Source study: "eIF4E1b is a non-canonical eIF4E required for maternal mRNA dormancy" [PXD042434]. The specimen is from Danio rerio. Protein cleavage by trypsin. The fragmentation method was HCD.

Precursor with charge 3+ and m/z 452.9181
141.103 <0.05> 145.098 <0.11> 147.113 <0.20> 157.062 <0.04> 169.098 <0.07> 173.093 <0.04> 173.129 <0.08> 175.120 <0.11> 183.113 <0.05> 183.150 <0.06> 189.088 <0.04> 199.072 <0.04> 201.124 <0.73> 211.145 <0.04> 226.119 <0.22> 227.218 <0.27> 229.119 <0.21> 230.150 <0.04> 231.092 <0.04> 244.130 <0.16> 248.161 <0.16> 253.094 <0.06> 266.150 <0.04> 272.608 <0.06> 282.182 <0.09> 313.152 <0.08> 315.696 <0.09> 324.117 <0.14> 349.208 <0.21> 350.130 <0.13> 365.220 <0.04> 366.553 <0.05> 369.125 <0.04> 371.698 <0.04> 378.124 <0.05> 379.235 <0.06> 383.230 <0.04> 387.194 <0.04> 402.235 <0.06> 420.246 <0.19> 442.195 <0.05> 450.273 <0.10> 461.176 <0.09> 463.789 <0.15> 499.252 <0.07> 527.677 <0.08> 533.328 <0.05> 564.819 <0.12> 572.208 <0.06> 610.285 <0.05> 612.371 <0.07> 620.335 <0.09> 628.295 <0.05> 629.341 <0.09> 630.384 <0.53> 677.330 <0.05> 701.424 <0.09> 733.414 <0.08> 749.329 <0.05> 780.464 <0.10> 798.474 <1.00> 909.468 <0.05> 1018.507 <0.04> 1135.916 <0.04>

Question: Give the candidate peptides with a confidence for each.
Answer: VESDKPAPLATTK
Assignment confidence: confident
Other candidates: n/a

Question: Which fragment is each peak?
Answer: 147.11 y1, 248.16 y2, 349.21 y3, 420.25 y4, 533.33 y5, 630.38 y6, 315.70 y6²⁺, 701.42 y7, 798.47 y8, 463.79 y9²⁺, 564.82 y11²⁺, 629.34 y12²⁺, 229.12 b2, 230.15 y2-H2O, 402.24 y4-H2O, 612.37 y6-H2O, 780.46 y8-H2O, 620.34 y12-H2O²⁺, 201.12 a2, 141.10 internal PA-CO, 145.10 internal AT-CO, 169.10 internal PA, 173.09 internal AT, 183.15 internal PL-CO, 211.15 internal PL, 244.13 internal DK, 266.15 internal PAP, 282.18 internal APL, 379.24 internal PAPL, 383.23 internal PLAT, 450.27 internal PAPLA